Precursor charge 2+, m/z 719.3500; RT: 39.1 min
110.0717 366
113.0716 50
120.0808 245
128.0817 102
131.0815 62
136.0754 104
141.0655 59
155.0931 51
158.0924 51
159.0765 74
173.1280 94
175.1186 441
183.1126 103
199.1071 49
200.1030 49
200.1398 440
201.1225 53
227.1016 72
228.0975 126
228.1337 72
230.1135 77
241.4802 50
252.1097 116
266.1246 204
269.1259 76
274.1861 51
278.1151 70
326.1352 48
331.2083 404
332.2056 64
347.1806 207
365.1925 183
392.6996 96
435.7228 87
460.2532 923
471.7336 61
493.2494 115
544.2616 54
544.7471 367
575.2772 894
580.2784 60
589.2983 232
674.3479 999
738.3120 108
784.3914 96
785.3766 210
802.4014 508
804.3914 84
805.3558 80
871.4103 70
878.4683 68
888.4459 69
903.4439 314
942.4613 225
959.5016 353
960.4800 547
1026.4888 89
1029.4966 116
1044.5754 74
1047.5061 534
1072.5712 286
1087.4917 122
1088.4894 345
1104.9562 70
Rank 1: [Carbamyl]-FSLSGTQVDEGVR
Estimated probability: 90%
Precursor error: -2.9 ppm | Bonds covered: 11 of 12 | Protein: Dihydropyrimidinase-related protein 3 (DPYSL3, Q14195) | Protein positions: 538-550 | Organism: Homo sapiens
Ions assigned:
immonium F 120.0808
int. GT-CO 131.0815
int. GT-H2O 141.0655
y1-NH3 158.0924
int. GT 159.0765
int. SL-CO 173.1280
y1 175.1186
int. SL-H2O 183.1126
int. QV-CO 200.1398
int. SL 201.1225
int. QV 228.1337
int. TQ 230.1135
y2 274.1861
b2 278.1151
y3 331.2083
y7-H2O(2+) 392.6996
y4 460.2532
y9-H2O(2+) 471.7336
y5 575.2772
y6 674.3479
y7-H2O 784.3914
y7-NH3 785.3766
y7 802.4014
y8 903.4439
y9-H2O 942.4613
y9 960.4800
y10-H2O 1029.4966
y10 1047.5061

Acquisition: The biological source of the sample is Homo sapiens. Fragmentation method: HCD.